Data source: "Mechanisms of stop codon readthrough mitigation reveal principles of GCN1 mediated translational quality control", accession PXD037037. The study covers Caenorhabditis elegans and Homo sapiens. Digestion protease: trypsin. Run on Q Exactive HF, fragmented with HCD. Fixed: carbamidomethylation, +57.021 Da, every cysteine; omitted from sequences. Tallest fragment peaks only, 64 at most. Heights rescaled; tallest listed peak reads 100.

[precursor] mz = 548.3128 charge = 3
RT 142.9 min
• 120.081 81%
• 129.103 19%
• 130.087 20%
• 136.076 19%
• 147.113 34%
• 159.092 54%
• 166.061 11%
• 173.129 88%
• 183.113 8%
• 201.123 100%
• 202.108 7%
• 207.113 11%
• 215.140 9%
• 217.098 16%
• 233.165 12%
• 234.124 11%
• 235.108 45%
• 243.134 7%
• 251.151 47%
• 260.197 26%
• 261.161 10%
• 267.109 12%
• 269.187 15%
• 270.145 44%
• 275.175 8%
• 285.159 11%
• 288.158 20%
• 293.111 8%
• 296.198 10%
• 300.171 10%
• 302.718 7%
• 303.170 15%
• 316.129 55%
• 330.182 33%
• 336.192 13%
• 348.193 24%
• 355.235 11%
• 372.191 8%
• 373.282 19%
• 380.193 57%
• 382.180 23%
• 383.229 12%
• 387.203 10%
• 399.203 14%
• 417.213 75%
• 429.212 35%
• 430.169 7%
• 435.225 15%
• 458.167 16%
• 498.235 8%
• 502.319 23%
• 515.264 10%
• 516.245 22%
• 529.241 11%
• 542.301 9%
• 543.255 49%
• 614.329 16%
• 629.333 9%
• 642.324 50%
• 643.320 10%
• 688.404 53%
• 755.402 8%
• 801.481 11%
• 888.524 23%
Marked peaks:
* 147.11 = y1
* 260.20 = y2
* 373.28 = y3
* 502.32 = y4
* 688.40 = y5
* 801.48 = y6
* 888.52 = y7
* 251.15 = b2
* 380.19 = b3
* 543.26 = b4
* 642.32 = b5
* 755.40 = b6
* 129.10 = y1-H2O
* 130.09 = y1-NH3
* 336.19 = y5-NH3 2+
* 515.26 = a4
* 614.33 = a5
* 542.30 = p-H2O 3+
* 387.20 = internal-SLW
* 429.21 = internal-LWE
* 430.17 = internal-HEY
* 516.25 = internal-SLWE
* 529.24 = internal-HEYV
* 136.08 = immonium Y
* 159.09 = immonium W
Candidates:
1. LHEYVLSLWEILK (99%)
Mods: none
Mass error: +2.2 ppm
Matched intensity: 42%
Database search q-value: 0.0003
Protein's organism: Caenorhabditis elegans
Precursor neutral mass: 1641.917 Da
Order not fixed by the main ion series: L1-H2